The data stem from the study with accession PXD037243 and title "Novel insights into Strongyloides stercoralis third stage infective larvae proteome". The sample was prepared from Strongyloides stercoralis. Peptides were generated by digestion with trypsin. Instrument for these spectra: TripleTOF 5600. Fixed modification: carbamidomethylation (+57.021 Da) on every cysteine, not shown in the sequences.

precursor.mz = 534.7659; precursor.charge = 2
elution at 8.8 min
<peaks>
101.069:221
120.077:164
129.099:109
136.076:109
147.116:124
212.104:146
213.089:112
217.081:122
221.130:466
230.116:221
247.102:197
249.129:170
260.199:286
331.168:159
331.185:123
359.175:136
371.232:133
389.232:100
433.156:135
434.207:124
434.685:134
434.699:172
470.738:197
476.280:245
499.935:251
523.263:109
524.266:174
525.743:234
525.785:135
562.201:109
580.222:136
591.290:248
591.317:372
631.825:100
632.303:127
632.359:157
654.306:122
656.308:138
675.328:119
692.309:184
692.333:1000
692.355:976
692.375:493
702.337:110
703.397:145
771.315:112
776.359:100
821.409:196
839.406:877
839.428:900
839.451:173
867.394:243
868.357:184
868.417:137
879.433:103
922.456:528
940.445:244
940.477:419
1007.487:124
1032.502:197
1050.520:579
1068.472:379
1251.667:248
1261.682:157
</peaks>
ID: GATFTDSEIK 99%
Formula: C46H73N11O18 | Calculated mass: 1067.5135 Da | Precursor error: +3.5 ppm | Matched intensity: 33% | Backbone bonds with an ion: 8 of 9 | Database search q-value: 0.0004
Labelled peaks:
<peaks>
101.069:221 (a(2))
120.077:164 (unassigned)
129.099:109 (unassigned)
136.076:109 (unassigned)
147.116:124 (y(1))
212.104:146 (b(3)-18)
213.089:112 (unassigned)
217.081:122 (unassigned)
221.130:466 (unassigned)
230.116:221 (b(3))
247.102:197 (unassigned)
249.129:170 (unassigned)
260.199:286 (y(2))
331.168:159 (unassigned)
331.185:123 (unassigned)
359.175:136 (b(4)-18)
371.232:133 (y(3)-18)
389.232:100 (y(3))
433.156:135 (unassigned)
434.207:124 (unassigned)
434.685:134 (unassigned)
434.699:172 (unassigned)
470.738:197 (y(8)^2)
476.280:245 (y(4))
499.935:251 (unassigned)
523.263:109 (unassigned)
524.266:174 (unassigned)
525.743:234 (unassigned)
525.785:135 (unassigned)
562.201:109 (unassigned)
580.222:136 (unassigned)
591.290:248 (y(5))
591.317:372 (unassigned)
631.825:100 (unassigned)
632.303:127 (unassigned)
632.359:157 (unassigned)
654.306:122 (unassigned)
656.308:138 (unassigned)
675.328:119 (y(6)-17)
692.309:184 (unassigned)
692.333:1000 (unassigned)
692.355:976 (y(6))
692.375:493 (unassigned)
702.337:110 (unassigned)
703.397:145 (unassigned)
771.315:112 (unassigned)
776.359:100 (unassigned)
821.409:196 (y(7)-18)
839.406:877 (y(7))
839.428:900 (unassigned)
839.451:173 (unassigned)
867.394:243 (unassigned)
868.357:184 (unassigned)
868.417:137 (unassigned)
879.433:103 (unassigned)
922.456:528 (y(8)-18)
940.445:244 (unassigned)
940.477:419 (y(8))
1007.487:124 (unassigned)
1032.502:197 (unassigned)
1050.520:579 (unassigned)
1068.472:379 (unassigned)
1251.667:248 (unassigned)
1261.682:157 (unassigned)
</peaks>